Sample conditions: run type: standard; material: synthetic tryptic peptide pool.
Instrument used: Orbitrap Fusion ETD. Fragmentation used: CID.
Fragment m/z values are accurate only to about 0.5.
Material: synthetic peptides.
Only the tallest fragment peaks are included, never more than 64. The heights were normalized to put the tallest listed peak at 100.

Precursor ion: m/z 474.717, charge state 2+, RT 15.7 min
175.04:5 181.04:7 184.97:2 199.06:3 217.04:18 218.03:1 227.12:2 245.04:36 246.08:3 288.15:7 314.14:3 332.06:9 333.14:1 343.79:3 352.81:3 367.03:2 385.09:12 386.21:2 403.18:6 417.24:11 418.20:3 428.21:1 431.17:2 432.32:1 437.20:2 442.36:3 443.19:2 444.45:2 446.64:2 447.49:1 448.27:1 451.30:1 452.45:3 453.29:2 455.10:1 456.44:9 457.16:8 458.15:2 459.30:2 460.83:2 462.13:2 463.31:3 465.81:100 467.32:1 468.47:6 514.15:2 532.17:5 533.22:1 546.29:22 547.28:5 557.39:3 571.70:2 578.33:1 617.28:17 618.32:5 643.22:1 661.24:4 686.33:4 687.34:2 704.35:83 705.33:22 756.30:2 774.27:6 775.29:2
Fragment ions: {"y(1)": 175.04, "a(2)": 217.04, "b(2)": 245.04, "y(2)": 288.15, "b(3)-H2O": 314.14, "b(3)": 332.06, "y(6)^2": 352.81, "b(4)-H2O": 385.09, "b(4)-H2O 13C": 386.21, "b(4)": 403.18, "y(3)": 417.24, "y(3) 13C": 418.20, "p-H2O^2": 465.81, "b(5)": 532.17, "b(5) 13C": 533.22, "y(4)": 546.29, "y(4) 13C": 547.28, "y(5)": 617.28, "y(5) 13C": 618.32, "b(6)": 661.24, "y(6)-H2O": 686.33, "y(6)": 704.35, "y(6) 13C": 705.33, "b(7)": 774.27, "b(7) 13C": 775.29}
Rank 1: DESAEEIR
Probability: 99%
Modifications: none | Theoretical neutral mass: 947.4196 Da | Matched intensity: 80% | Bonds covered: 6 of 7 | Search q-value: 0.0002 | Residues whose order the peaks leave open: D1-E2